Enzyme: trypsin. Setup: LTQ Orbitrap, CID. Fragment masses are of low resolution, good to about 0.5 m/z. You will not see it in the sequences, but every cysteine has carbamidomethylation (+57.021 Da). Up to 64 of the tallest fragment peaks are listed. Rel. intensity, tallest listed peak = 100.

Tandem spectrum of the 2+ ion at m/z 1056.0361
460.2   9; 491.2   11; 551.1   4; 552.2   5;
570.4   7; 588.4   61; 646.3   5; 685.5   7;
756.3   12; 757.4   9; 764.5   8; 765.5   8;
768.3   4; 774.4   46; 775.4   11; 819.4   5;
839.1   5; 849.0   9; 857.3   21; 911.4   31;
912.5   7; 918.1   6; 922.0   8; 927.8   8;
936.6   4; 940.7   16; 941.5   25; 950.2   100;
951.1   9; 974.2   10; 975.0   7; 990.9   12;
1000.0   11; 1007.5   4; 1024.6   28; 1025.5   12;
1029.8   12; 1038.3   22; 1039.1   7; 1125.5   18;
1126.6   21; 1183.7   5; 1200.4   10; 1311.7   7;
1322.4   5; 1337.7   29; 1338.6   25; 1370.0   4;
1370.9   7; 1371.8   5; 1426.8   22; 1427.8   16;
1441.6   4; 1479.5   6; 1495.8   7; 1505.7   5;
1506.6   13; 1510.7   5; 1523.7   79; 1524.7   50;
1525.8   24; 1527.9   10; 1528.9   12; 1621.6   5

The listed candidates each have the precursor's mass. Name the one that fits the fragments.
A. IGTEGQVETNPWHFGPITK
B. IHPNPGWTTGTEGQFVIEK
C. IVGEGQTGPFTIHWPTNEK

Choice C, IVGEGQTGPFTIHWPTNEK. Per candidate, the matched b and y ions number 5 for A, 3 for B and 18 for C.

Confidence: 99%
Explained peaks: y4 491.2, y5-H2O 570.4, y5 588.4, y6-H2O 756.3, y13++ 764.5, y6 774.4, y6 13C 775.4, y15++ 857.3, y7 911.4, y7 13C 912.5, y17++ 950.2, y8-NH3 1007.5, y8 1024.6, y8 13C 1025.5, y9 1125.5, b12-NH3 1183.7, b12 1200.4, b13 1337.7, b13 13C 1338.6, y12 1426.8, y12 13C 1427.8, a14 1495.8, b14-H2O 1505.7, y13-NH3 1510.7, b14 1523.7, b14 13C 1524.7, y13 1527.9, y13 13C 1528.9